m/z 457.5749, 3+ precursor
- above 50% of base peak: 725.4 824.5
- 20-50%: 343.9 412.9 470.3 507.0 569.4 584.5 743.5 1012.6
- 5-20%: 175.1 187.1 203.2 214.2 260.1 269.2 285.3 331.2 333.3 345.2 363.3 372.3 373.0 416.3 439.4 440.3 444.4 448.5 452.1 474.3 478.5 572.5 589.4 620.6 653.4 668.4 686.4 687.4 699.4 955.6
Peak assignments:
175.1  y1
203.2  b2
260.1  b3
285.3  y5++
331.2  a4
333.3  y3
363.3  y7++
412.9  y8++
416.3  b5
470.3  y4
478.5  y9++
507.0  y10++
569.4  y5
620.6  y13++
668.4  y6
725.4  y7
824.5  y8
955.6  y9
1012.6  y10
Matches:
  MAGVGMVGVVHASR - 0.90
Modified residues: none
Elemental formula: C57H99N19O16S2
Share of listed intensity explained: 60%
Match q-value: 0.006
Observed mass: 1369.703 Da
Stretches of unproven order: A12-S13

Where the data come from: Experimental condition: run type: fraction series; organism: Candidatus Nanohaloarchaeum antarcticus with Halorubrum lacusprofundi (enrichment co-culture); material: cells (whole cell protein extract); extract: SDS-PAGE gel slice, in-gel trypsin digest; fraction: gel slice 95-175 kDa. Protease: trypsin. The mass spectrometer was Orbitrap Fusion Lumos. MS2 resolution: low (0.5 m/z tolerance).